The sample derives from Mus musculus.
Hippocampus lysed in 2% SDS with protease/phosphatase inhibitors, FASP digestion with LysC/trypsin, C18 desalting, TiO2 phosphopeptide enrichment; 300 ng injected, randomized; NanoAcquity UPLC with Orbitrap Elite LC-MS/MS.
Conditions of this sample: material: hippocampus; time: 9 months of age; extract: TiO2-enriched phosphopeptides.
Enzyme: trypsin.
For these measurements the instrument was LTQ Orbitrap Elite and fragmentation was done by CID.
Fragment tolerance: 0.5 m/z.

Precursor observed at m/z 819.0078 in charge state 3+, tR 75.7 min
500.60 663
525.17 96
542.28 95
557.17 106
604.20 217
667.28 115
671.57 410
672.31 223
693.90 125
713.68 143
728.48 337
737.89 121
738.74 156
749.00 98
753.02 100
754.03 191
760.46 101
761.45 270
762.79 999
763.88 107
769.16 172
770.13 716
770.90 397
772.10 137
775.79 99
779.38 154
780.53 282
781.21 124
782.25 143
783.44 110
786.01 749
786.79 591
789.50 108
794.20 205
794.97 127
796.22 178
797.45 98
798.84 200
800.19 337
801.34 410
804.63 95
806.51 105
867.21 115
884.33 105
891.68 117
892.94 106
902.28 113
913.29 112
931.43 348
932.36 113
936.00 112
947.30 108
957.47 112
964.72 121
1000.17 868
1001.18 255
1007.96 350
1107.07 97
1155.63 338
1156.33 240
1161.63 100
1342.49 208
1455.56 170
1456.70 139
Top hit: VDIITEEMPENALPS[Phospho]DEDDKD [fairly high, 90%]
Theoretical neutral mass: 2454.0033 Da | Mass error: -0.7 ppm | Matched intensity: 49% | Source protein: AP-3 complex subunit delta-1 (Ap3d1, O54774) | Position in protein: 770-790 | Protein's organism: Mus musculus | Measured neutral mass: 2454.002 Da
Fragment ions:
500.60 663 y8(2+)
525.17 96 ?
542.28 95 b5
557.17 106 y9(2+)
604.20 217 y5-17
667.28 115 ?
671.57 410 b12(2+)
672.31 223 ?
693.90 125 ?
713.68 143 ?
728.48 337 b13(2+)
737.89 121 ?
738.74 156 ?
749.00 98 ?
753.02 100 ?
754.03 191 ?
760.46 101 ?
761.45 270 ?
762.79 999 y13(2+)
763.88 107 ?
769.16 172 ?
770.13 716 ?
770.90 397 ?
772.10 137 ?
775.79 99 ?
779.38 154 y14-98(2+)
780.53 282 ?
781.21 124 ?
782.25 143 b7-18
783.44 110 ?
786.01 749 p-98(3+)
786.79 591 ?
789.50 108 ?
794.20 205 ?
794.97 127 ?
796.22 178 ?
797.45 98 ?
798.84 200 ?
800.19 337 b7
801.34 410 ?
804.63 95 ?
806.51 105 ?
867.21 115 ?
884.33 105 ?
891.68 117 ?
892.94 106 y15(2+)
902.28 113 y8-98
913.29 112 b8-18
931.43 348 b8
932.36 113 b8 isotope
936.00 112 ?
947.30 108 ?
957.47 112 y16(2+)
964.72 121 ?
1000.17 868 y8
1001.18 255 y8 isotope
1007.96 350 y17(2+)
1107.07 97 ?
1155.63 338 ?
1156.33 240 ?
1161.63 100 b20(2+)
1342.49 208 b12
1455.56 170 b13
1456.70 139 b13 isotope